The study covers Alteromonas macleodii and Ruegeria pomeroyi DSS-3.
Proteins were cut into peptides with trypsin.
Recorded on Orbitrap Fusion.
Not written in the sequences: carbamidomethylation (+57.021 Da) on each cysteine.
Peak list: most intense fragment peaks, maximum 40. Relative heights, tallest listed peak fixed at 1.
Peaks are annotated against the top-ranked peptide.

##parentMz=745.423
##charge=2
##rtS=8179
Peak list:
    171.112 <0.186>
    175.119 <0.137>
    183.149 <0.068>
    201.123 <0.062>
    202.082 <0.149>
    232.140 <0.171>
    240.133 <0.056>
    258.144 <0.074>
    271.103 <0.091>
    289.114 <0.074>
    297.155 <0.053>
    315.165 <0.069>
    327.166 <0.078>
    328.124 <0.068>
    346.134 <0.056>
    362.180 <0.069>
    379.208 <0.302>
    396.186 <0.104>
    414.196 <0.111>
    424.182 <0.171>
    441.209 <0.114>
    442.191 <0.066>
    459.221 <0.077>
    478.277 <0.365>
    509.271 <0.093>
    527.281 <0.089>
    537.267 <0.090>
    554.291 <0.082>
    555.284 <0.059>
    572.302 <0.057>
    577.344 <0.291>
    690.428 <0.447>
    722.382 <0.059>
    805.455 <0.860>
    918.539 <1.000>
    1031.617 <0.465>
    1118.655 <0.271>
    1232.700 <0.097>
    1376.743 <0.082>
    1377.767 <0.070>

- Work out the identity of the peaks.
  {"175.119": "y1", "232.140": "y2", "379.208": "y3", "478.277": "y4", "577.344": "y5", "690.428": "y6", "805.455": "y7", "918.539": "y8", "1031.617": "y9", "1118.655": "y10", "1232.700": "y11", "1376.743": "y13", "171.112": "b2", "258.144": "b3", "459.221": "b5", "572.302": "b6", "362.180": "y3-NH3", "240.133": "b3-H2O", "441.209": "b5-H2O", "442.191": "b5-NH3", "554.291": "b6-H2O", "201.123": "internal-SL", "202.082": "internal-SN", "271.103": "internal-SNS-H2O", "289.114": "internal-SNS", "297.155": "internal-NSL-H2O", "315.165": "internal-NSL", "346.134": "internal-GSNS"}

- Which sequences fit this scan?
  LGSNSLIDLVVFGR (firm)